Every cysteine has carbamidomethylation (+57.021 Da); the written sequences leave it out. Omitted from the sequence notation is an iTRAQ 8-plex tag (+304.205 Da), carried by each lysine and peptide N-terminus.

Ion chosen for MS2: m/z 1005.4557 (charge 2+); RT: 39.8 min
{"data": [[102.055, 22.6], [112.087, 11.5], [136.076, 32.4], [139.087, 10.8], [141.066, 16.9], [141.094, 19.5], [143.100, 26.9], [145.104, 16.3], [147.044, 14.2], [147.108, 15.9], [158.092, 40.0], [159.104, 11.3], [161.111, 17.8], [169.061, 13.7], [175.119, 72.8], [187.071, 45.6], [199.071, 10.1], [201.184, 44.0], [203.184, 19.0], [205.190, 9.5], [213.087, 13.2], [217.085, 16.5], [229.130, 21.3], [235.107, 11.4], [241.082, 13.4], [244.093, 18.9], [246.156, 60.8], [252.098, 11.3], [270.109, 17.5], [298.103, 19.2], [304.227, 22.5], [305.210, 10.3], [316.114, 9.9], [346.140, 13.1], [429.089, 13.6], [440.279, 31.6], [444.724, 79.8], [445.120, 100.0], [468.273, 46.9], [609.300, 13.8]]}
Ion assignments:
102.055 imm E
112.087 imm R-NH3
136.076 imm Y
158.092 y1-NH3
175.119 y1
229.130 y2-NH3
244.093 int GEG
246.156 y2
298.103 int EEG-H2O
305.210 intact tag
316.114 int EEG
440.279 a1
468.273 b1
609.300 y5
ID: YVGEGM(+15.99)EEGEFSEAR
Confidence: 0.90
PTMs: oxidation on M6
Elemental formula: C78[13C]7H128N21[15N]O32S
Calculated mass: 2008.8991 Da
Bond coverage: 4 of 14
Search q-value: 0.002
Neutral mass: 2008.897 Da
Peptide ends: one end was not made by the enzyme

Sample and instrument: Species: Rattus rattus. Recorded for this sample: material: INS-1E insulinoma cells; strain: INS-1E. The digesting enzyme was trypsin. Peptides were fragmented with HCD and the spectra were recorded on LTQ Orbitrap Velos.